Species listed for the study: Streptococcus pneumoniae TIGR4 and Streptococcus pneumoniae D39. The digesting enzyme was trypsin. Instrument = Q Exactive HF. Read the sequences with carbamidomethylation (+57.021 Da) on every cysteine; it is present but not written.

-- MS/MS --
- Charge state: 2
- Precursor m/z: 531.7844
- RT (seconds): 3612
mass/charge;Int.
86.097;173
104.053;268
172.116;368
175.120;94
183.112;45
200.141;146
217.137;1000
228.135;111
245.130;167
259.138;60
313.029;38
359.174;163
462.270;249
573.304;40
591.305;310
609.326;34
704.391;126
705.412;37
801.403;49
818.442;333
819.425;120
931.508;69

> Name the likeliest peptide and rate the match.
MINIESVTR (confidence 99%)

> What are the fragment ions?
86.10 imm L/I, 104.05 imm M, 175.12 y1, 200.14 int. IN-CO, 217.14 a2, 228.14 int. IN, 245.13 b2, 259.14 y2-NH3, 359.17 b3, 462.27 y4, 573.30 y5-H2O, 591.31 y5, 704.39 y6, 801.40 y7-NH3, 818.44 y7, 931.51 y8

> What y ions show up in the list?
y1, y4, y5, y6, y7 and y8.

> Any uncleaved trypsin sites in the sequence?
Count: 0.